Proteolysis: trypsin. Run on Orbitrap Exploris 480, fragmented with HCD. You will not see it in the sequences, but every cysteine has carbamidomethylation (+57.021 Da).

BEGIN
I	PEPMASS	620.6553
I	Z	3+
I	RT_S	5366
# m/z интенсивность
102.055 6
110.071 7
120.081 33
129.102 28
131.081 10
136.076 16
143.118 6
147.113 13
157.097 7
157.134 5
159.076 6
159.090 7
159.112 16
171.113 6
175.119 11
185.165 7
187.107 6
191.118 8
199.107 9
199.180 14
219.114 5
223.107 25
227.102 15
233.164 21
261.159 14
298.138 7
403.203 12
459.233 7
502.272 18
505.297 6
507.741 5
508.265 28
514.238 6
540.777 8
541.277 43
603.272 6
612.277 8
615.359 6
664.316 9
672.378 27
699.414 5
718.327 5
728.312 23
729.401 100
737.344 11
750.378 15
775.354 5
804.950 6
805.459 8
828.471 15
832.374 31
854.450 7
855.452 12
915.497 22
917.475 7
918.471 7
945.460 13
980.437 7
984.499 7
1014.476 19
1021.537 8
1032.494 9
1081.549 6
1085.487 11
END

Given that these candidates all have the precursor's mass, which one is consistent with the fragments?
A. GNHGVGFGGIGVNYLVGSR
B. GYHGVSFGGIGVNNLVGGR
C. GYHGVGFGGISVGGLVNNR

C

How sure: very high, 99%
Fragment ions:
* 175.119 = y1
* 403.203 = y3
* 502.272 = y4
* 615.359 = y5
* 672.378 = y6
* 729.401 = y7
* 828.471 = y8
* 915.497 = y9
* 514.238 = b5
* 718.327 = b7
* 775.354 = b8
* 832.374 = b9
* 945.460 = b10
* 1032.494 = b11
* 1014.476 = b11-H2O
* 507.741 = b11-H2O²⁺
* 129.102 = int. GV-CO
* 143.118 = int. GI-CO
* 157.097 = int. GV
* 159.112 = int. SV-CO
* 171.113 = int. GI
* 187.107 = int. SV
* 110.071 = immonium H
* 120.081 = immonium F
* 136.076 = immonium Y